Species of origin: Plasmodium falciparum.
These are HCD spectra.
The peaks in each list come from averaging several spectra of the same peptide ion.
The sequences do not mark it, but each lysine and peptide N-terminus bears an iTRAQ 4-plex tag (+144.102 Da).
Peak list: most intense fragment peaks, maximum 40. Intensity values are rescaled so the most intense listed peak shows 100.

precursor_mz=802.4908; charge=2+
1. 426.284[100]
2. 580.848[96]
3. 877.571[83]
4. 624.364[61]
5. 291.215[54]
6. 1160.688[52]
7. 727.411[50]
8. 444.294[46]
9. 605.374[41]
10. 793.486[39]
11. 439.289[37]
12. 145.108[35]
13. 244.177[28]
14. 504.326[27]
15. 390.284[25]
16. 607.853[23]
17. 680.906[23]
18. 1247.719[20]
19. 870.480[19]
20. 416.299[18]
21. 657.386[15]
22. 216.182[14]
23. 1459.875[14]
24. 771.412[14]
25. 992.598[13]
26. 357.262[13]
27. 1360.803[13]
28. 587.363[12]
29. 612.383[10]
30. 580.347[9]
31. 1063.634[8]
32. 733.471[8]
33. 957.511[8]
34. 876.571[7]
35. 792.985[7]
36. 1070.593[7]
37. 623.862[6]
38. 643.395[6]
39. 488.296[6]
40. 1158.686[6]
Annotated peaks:
| m/z | ion |
|---|---|
| 291.215 | y1 |
| 390.284 | y2 |
| 504.326 | y3 |
| 605.374 | y4 |
| 877.571 | y5 |
| 439.289 | y5(2+) |
| 992.598 | y6 |
| 1063.634 | y7 |
| 1160.688 | y8 |
| 580.848 | y8(2+) |
| 1247.719 | y9 |
| 624.364 | y9(2+) |
| 1360.803 | y10 |
| 680.906 | y10(2+) |
| 244.177 | b1 |
| 357.262 | b2 |
| 444.294 | b3 |
| 612.383 | b5 |
| 727.411 | b6 |
| 607.853 | b9(2+) |
| 657.386 | b10(2+) |
| 587.363 | y4-18 |
| 426.284 | b3-18 |
| 216.182 | a1 |
| 416.299 | a3 |
| 793.486 | parent-18(2+) |
| 488.296 | internal KTN |
| 771.412 | internal PADKTN |
| 145.108 | tag ion |
Proposed peptide: VLSPADKTNVK
Confidence: near certain
Modifications: only the fixed ones
Elemental formula: C63[13C]9H126N17[15N]3O20
Residues whose order the peaks leave open: none